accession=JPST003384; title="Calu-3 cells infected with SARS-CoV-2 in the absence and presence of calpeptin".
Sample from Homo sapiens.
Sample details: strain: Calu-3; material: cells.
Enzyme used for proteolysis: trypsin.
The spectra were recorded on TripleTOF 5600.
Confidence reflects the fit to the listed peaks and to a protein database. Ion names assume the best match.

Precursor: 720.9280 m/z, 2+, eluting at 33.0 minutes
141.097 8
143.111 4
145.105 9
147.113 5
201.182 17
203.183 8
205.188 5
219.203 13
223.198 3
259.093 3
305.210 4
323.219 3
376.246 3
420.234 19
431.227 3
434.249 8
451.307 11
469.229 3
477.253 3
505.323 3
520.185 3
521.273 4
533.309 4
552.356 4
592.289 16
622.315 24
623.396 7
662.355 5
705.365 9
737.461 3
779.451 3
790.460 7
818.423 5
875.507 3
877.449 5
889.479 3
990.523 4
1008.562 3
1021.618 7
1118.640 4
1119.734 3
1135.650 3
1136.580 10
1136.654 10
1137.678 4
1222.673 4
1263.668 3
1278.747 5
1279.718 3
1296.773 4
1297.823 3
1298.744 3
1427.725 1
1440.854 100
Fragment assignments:
| m/z | ion |
|---|---|
| 305.21 | intact tag |
| 420.23 | b1+ |
| 451.31 | y1+ |
| 477.25 | b2+ |
| 552.36 | y2+ |
| 592.29 | b3+ |
| 623.40 | y3+ |
| 705.37 | b4+ |
| 889.48 | b6+ |
| 990.52 | b7+ |
| 1021.62 | y7+ |
Suggested sequence: (+304.21)-DGDLIATK(+304.21), very high
Modified residues: an iTRAQ 8-plex tag on the N-terminus and an iTRAQ 8-plex tag on K8
Molecular formula: C49[13C]14H109N15[15N]2O20
Calculated monoisotopic mass: 1439.8445 Da
Matched intensity: 21%
Cleavages seen: 7 of 7
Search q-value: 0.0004
Organism: Homo sapiens
Neutral mass: 1439.841 Da
Order taken from the database: none